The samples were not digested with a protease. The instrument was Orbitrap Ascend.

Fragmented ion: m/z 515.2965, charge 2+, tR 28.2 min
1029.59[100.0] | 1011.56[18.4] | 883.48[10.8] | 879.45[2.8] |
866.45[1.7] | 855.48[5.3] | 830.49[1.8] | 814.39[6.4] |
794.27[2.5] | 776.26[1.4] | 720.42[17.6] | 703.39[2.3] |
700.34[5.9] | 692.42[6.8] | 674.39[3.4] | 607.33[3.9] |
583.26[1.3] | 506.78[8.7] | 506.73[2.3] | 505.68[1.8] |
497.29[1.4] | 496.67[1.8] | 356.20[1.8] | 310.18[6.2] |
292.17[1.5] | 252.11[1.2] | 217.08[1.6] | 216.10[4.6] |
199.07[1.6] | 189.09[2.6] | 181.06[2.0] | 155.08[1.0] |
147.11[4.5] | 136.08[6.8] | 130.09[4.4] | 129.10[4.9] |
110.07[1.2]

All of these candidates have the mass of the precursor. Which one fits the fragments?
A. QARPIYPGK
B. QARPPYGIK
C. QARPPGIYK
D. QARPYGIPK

C, QARPPGIYK. Matched fragment ions of the b and y series: 5 for A, 5 for B, 8 for C and 5 for D.

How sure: firm, 99%
Peak identities:
* 147.11 = y1
* 310.18 = y2
* 674.39 = y6
* 830.49 = y7
* 356.20 = b3
* 607.33 = b6
* 720.42 = b7
* 883.48 = b8
* 129.10 = y1-H2O
* 130.09 = y1-NH3
* 292.17 = y2-H2O
* 703.39 = b7-NH3
* 866.45 = b8-NH3
* 692.42 = a7
* 855.48 = a8
* 506.78 = prec-NH3++
* 1029.59 = prec
* 136.08 = Y immonium